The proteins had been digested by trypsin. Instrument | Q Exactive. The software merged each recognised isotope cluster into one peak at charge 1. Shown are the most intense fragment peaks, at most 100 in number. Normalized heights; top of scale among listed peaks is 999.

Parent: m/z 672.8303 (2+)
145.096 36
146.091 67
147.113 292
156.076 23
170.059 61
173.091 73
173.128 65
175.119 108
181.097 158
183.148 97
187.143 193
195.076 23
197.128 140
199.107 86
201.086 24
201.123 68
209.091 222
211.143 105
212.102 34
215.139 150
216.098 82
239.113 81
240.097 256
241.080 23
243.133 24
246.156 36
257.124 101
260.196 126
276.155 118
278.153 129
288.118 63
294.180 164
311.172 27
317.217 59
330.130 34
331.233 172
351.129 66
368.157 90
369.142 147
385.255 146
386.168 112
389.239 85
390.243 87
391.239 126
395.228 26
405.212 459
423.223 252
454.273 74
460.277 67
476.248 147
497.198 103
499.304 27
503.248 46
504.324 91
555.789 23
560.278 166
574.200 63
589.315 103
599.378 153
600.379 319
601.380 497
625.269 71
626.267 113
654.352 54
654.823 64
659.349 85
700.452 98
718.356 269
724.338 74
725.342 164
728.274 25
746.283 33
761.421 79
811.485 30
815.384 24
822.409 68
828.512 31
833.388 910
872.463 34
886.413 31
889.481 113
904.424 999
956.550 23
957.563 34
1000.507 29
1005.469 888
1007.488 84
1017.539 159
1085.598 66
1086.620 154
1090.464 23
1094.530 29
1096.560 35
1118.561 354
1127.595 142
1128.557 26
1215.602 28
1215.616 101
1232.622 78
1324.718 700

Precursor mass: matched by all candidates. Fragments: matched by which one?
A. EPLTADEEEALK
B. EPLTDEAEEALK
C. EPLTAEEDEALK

EPLTADEEEALK, labeled A. Series b and y, matched ions: 12 for A, 10 for B and 10 for C.

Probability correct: 99%
Fragment assignments:
904.42  y8+
833.39  y7+
1005.47  y9+
1118.56  y10+
147.11  y1+
718.36  y6+
423.22  b4-H2O+
209.09  b2-H2O+
331.23  y3+
260.20  y2+
589.32  y5+
1215.62  y11+
199.11  a2+
460.28  y4+
288.12  internal-TAD
503.25  y9++
330.13  internal-EEA
886.41  y8-H2O+
815.38  y7-H2O+